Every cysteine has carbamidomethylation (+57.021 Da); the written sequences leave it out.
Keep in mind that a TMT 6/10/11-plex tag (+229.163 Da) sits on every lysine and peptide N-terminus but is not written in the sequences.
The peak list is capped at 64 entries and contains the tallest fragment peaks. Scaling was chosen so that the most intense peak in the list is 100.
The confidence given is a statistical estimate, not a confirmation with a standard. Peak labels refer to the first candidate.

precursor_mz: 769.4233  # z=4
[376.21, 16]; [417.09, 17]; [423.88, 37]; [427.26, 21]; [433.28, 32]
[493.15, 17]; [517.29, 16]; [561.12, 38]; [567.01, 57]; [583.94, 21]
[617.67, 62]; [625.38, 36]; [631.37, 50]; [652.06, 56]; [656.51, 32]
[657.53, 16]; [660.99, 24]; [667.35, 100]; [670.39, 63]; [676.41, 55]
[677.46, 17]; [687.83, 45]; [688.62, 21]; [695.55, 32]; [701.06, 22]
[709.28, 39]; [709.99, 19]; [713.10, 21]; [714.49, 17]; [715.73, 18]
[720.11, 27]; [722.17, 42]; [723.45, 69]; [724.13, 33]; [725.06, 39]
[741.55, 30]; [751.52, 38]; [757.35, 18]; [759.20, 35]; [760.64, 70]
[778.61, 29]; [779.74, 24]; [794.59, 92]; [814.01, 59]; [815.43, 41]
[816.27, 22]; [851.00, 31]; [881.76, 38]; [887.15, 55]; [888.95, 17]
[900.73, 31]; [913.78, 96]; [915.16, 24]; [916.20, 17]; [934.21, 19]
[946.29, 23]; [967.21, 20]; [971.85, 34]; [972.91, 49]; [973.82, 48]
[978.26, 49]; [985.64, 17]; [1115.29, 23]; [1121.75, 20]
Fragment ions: y1 (376.21) | y2 (433.28) | y4 (676.41) | y5(2+) (517.29) | y8(2+) (660.99) | y12(2+) (881.76) | y13(2+) (946.29) | b11(2+) (722.17) | b12(2+) (778.61) | b13(2+) (814.01) | b15(2+) (913.78) | b16(2+) (978.26) | b11-H2O(2+) (713.10) | y3 or y6(2+) (561.12) | y4 isotope (677.46)
Rank 1: VADVLEQSLEELAQAESKDQGK - 99%
Theoretical neutral mass: 3073.6752 Da
Precursor error: -3.6 ppm
Matched intensity: 24%
Backbone bonds with an ion: 12 of 21
Precursor neutral mass: 3073.664 Da
Order not shown by the fragments: V1-L9, D19-Q20

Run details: Derived from Rattus norvegicus. Rats were fed a choline-deficient L-amino acid-defined (CDAA) diet with cholesterol to induce NASH or a choline-supplemented (CSAA) control diet, and liver and plasma were profiled by TMT proteomics at 12 weeks to find fibrosis-predictive plasma biomarkers. Healthy and diseased animals were distributed equally across TMT plexes, and the results were integrated with liver RNA-Seq and histology. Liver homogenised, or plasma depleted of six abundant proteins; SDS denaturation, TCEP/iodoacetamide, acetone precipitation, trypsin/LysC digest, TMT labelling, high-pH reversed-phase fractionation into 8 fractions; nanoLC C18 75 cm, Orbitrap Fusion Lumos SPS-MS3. Recorded for this sample: strain: Han Wistar (RjHan:WI); time: 12 weeks on diet; diet: CDAA and CSAA animals mixed in one TMT plex. enzyme=trypsin. Instrument and fragmentation method: Orbitrap Fusion Lumos, CID. Fragment masses are of low resolution, good to about 0.5 m/z.